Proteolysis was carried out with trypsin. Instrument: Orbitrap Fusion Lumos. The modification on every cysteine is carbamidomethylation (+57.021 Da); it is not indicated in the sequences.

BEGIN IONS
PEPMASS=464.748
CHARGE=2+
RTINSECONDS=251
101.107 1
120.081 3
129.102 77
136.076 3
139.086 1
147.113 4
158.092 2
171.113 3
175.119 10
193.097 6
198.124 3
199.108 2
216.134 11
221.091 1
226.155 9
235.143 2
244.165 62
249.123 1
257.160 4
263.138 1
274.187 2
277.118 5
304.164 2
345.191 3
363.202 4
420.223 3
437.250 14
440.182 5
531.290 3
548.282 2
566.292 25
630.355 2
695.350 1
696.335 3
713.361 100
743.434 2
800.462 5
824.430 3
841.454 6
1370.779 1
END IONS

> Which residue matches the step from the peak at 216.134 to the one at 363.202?
The gap equals 147.068 and corresponds to phenylalanine (F), which has a residue mass of 147.068.

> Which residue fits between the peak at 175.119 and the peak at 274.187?
Observed 99.068, residue mass 99.068, matched to valine (V).

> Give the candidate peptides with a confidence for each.
SKFEYVR
Reliability: 0.99

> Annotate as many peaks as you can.
101.107 Imm-K, 120.081 Imm-F, 136.076 Imm-Y, 158.092 y(1)-NH3+, 175.119 y(1)+, 198.124 b(2)-H2O+, 199.108 b(2)-NH3+, 216.134 b(2)+, 235.143 YV-CO internal, 249.123 FE-CO internal, 257.160 y(2)-NH3+, 263.138 YV internal, 274.187 y(2)+, 277.118 FE internal, 345.191 b(3)-H2O+, 363.202 b(3)+, 420.223 y(3)-NH3+, 437.250 y(3)+, 440.182 FEY internal, 548.282 y(4)-H2O+, 566.292 y(4)+, 695.350 y(5)-H2O+, 696.335 y(5)-NH3+, 713.361 y(5)+, 824.430 y(6)-NH3+, 841.454 y(6)+

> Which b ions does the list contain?
b2 and b3.

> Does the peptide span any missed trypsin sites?
Yes: after K2 (1 in all).